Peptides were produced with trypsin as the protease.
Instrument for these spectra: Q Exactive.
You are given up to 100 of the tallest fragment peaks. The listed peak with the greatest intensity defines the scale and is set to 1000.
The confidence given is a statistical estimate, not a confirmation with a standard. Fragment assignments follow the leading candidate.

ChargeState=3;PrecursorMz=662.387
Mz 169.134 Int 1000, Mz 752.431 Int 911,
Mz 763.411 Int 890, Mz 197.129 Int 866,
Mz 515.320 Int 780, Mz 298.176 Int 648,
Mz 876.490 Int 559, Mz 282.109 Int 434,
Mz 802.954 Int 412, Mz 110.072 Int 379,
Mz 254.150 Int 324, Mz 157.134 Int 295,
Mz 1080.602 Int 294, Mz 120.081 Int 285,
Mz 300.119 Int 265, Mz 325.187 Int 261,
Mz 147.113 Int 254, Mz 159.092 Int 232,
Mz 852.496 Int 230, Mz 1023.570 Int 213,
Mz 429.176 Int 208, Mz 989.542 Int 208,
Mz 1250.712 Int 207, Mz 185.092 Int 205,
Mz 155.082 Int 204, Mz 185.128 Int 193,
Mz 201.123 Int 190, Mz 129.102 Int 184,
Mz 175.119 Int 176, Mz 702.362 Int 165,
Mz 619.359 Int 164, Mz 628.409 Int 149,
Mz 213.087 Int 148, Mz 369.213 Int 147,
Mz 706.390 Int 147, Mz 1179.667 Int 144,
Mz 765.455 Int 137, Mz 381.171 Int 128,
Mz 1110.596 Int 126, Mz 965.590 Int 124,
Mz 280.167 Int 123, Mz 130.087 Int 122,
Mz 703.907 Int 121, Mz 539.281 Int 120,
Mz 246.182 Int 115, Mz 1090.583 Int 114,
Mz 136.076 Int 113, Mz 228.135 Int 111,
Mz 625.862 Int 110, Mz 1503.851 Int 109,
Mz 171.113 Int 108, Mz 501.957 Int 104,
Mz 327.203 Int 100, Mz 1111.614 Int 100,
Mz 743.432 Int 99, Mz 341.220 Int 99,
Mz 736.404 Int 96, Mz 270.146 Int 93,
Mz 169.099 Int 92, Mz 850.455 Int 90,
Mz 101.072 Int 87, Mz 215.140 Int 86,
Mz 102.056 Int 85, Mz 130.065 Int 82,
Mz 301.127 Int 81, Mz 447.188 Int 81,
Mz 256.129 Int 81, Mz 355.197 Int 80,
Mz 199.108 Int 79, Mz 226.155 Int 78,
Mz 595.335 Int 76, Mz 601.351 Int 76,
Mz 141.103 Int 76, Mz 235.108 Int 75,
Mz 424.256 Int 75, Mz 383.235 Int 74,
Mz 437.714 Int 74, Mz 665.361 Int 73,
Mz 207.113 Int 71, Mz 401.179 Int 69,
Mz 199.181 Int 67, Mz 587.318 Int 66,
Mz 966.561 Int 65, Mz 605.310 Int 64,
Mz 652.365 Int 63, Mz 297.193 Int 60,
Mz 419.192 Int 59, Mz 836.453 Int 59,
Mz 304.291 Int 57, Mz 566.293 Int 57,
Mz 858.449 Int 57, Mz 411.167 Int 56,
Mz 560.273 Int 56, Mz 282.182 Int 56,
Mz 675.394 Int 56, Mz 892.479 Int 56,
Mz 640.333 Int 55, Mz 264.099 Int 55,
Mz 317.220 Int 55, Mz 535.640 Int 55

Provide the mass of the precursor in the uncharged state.
Neutral mass = 3 × (m/z − 1.00728) = 1984.139 Da.

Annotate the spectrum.
immonium H 110.072
y1-H2O+ 129.102
y1-NH3+ 130.087
y1+ 147.113
a2+ 157.134
b2+ 185.128
y4-NH3++ 201.123
internal GVA 228.135
y2+ 246.182
internal PGV 254.150
internal TPG 256.129
internal PTA 270.146
internal PVT-H2O 280.167
b3+ 282.182
internal PVT 298.176
y3+ 317.220
internal PGVA 325.187
internal GVAV 327.203
internal VTPG 355.197
internal APVT 369.213
y7++ 383.235
internal PGVAV 424.256
y5+ 515.320
internal PGVAVD 539.281
y12++ 625.862
y6+ 628.409
y13++ 675.394
y14++ 703.907
y15-H2O++ 743.432
y15++ 752.431
y7+ 765.455
y16++ 802.954
y8+ 852.496
y9+ 965.590
y10+ 1080.602
y11+ 1179.667
y12+ 1250.712
y15+ 1503.851

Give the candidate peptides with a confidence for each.
IAPVTPGVAVDLSHIPTAVK
Confidence: very strong, 99%